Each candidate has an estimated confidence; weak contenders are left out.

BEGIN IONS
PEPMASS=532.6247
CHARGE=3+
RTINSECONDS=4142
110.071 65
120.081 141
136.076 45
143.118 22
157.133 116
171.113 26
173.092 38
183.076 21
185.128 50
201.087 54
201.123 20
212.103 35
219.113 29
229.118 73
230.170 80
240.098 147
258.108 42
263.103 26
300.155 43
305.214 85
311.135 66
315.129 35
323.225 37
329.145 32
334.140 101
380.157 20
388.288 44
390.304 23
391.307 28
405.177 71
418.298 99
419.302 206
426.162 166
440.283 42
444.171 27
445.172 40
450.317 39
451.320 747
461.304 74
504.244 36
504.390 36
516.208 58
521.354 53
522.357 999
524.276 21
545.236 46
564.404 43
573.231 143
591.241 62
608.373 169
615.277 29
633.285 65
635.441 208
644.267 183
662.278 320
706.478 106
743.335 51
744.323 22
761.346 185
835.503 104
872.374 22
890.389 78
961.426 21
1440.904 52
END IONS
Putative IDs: {"EQADFAVEALAK(tmtpro)": "high"}
Mods: a TMTpro tag on K12
Theoretical neutral mass: 1594.8527 Da
Mass error: -0.3 ppm
Residues whose order the peaks leave open: E1-Q2
Identified fragments: y_2 at 522.357, y_1 at 451.320, b_6 at 662.278, y_3 at 635.441, b_7 at 761.346, b_6-18 at 644.267, b_4-18 at 426.162, b_2-18 at 240.098, b_5-18 at 573.231, imm. F at 120.081, int AL-28 at 157.133, y_4 at 706.478, int ADF at 334.140, cleaved tag at 305.214, b_8 at 890.389, int VE at 229.118, int ADFA at 405.177, b_3-18 at 311.135, b_5 at 591.241, int EA at 201.087, b_7-18 at 743.335, int AL at 185.128, int AVE at 300.155, b_2 at 258.108, int EA-28 at 173.092, int QAD at 315.129, b_3 at 329.145, int FA at 219.113, b_4 at 444.171, int DF at 263.103, int AV at 171.113, b_8-18 at 872.374, int AV-28 at 143.118, b_7-17 at 744.323, int EA-18 at 183.076, b_9 at 961.426, int VE-28 at 201.123

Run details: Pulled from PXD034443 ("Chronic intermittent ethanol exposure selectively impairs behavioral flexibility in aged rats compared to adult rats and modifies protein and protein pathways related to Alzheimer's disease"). Species of origin: Rattus norvegicus. Conditions of this sample: material: hippocampus; time: young adult (8 weeks old at start); tmt mix: ethanol gavage and water gavage rats; fraction: 13. The proteins were cleaved with trypsin. MS instrument: Q Exactive HF.